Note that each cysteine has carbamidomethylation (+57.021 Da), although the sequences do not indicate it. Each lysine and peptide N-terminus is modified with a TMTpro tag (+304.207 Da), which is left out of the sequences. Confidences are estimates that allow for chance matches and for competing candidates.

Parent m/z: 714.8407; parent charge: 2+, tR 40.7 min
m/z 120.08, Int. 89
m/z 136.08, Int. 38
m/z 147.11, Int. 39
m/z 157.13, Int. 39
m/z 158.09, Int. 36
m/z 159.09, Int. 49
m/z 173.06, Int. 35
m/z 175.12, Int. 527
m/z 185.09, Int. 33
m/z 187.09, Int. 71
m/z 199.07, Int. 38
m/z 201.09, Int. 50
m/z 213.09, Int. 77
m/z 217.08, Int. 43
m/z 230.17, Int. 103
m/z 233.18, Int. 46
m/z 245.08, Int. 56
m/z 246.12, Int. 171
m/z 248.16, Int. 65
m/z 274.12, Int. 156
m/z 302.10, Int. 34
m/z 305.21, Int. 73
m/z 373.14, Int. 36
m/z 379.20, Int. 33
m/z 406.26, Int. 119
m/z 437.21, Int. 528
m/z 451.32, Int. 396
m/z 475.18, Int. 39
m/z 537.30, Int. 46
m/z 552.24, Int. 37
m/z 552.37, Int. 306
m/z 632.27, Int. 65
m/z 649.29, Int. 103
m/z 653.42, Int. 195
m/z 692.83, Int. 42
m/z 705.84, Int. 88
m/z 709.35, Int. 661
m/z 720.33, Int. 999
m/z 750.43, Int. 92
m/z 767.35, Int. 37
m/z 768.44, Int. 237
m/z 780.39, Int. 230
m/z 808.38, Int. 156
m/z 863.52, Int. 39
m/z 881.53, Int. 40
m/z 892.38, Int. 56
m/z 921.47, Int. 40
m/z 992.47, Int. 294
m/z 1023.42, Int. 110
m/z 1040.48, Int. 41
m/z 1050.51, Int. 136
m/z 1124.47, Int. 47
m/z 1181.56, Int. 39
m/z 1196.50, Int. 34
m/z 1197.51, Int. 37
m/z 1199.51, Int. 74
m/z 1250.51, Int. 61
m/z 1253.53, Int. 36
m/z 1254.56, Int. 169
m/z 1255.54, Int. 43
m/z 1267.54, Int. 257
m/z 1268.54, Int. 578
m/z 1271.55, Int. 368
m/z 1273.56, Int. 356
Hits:
1. TMGDAPDFDR - 0.99
Chemical formula: C54[13C]7H94N14[15N]2O21S
Calculated mass: 1427.6676 Da
Mass error: -0.5 ppm
Explained intensity: 48%
Specificity: one end was not made by the enzyme
Order not shown by the fragments: G3-D4, F8-D9
What each peak is:
m/z 120.08, Int. 89 = immonium F
m/z 136.08, Int. 38 = none
m/z 147.11, Int. 39 = none
m/z 157.13, Int. 39 = none
m/z 158.09, Int. 36 = y1-NH3
m/z 159.09, Int. 49 = none
m/z 173.06, Int. 35 = internal GD
m/z 175.12, Int. 527 = y1
m/z 185.09, Int. 33 = internal PD-CO
m/z 187.09, Int. 71 = none
m/z 199.07, Int. 38 = none
m/z 201.09, Int. 50 = none
m/z 213.09, Int. 77 = internal PD
m/z 217.08, Int. 43 = none
m/z 230.17, Int. 103 = none
m/z 233.18, Int. 46 = none
m/z 245.08, Int. 56 = none
m/z 246.12, Int. 171 = none
m/z 248.16, Int. 65 = none
m/z 274.12, Int. 156 = none
m/z 302.10, Int. 34 = none
m/z 305.21, Int. 73 = whole tag
m/z 373.14, Int. 36 = none
m/z 379.20, Int. 33 = none
m/z 406.26, Int. 119 = b1
m/z 437.21, Int. 528 = y3
m/z 451.32, Int. 396 = none
m/z 475.18, Int. 39 = internal PDFD
m/z 537.30, Int. 46 = b2
m/z 552.24, Int. 37 = y4
m/z 552.37, Int. 306 = none
m/z 632.27, Int. 65 = y5-NH3
m/z 649.29, Int. 103 = y5
m/z 653.42, Int. 195 = none
m/z 692.83, Int. 42 = none
m/z 705.84, Int. 88 = prec-H2O^2
m/z 709.35, Int. 661 = b4
m/z 720.33, Int. 999 = y6
m/z 750.43, Int. 92 = none
m/z 767.35, Int. 37 = none
m/z 768.44, Int. 237 = none
m/z 780.39, Int. 230 = b5
m/z 808.38, Int. 156 = none
m/z 863.52, Int. 39 = none
m/z 881.53, Int. 40 = none
m/z 892.38, Int. 56 = y8
m/z 921.47, Int. 40 = none
m/z 992.47, Int. 294 = b7
m/z 1023.42, Int. 110 = y9
m/z 1040.48, Int. 41 = none
m/z 1050.51, Int. 136 = none
m/z 1124.47, Int. 47 = none
m/z 1181.56, Int. 39 = none
m/z 1196.50, Int. 34 = none
m/z 1197.51, Int. 37 = none
m/z 1199.51, Int. 74 = none
m/z 1250.51, Int. 61 = none
m/z 1253.53, Int. 36 = none
m/z 1254.56, Int. 169 = b9
m/z 1255.54, Int. 43 = none
m/z 1267.54, Int. 257 = none
m/z 1268.54, Int. 578 = none
m/z 1271.55, Int. 368 = none
m/z 1273.56, Int. 356 = none

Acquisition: The sample under study is from Mus musculus. Sample details: extract: streptavidin-enriched biotinylated proteins; fraction: fraction 1. The proteins had been digested by trypsin. Acquired with HCD fragmentation.